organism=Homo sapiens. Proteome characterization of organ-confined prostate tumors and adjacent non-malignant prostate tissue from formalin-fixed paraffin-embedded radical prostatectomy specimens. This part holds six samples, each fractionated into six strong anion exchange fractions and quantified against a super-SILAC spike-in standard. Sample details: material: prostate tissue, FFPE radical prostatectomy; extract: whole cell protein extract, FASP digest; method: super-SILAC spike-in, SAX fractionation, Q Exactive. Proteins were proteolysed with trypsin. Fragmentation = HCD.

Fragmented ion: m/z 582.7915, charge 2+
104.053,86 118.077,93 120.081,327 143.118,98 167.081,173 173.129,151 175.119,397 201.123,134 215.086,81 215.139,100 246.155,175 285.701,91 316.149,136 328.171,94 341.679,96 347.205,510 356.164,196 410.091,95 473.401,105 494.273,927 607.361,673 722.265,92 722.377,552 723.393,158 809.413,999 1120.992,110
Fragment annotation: y7 at 809.413; y4 at 494.273; y5 at 607.361; y6 at 722.377; y3 at 347.205; y1 at 175.119; immonium F at 120.081; b3 at 356.164; y2 at 246.155; int LS-CO at 173.129; int LSD at 316.149; int LS at 201.123; a3 at 328.171; immonium M at 104.053; a2 at 215.086
Match: [Gln->pyro-Glu]-QMLSDLFTAR
Match probability: 99%
Mods: cyclisation to pyroglutamate on the N-terminus; Elemental formula: C51H81N13O16S; Monoisotopic mass: 1163.5645 Da; Backbone bonds with an ion: 7 of 9; Measured neutral mass: 1163.568 Da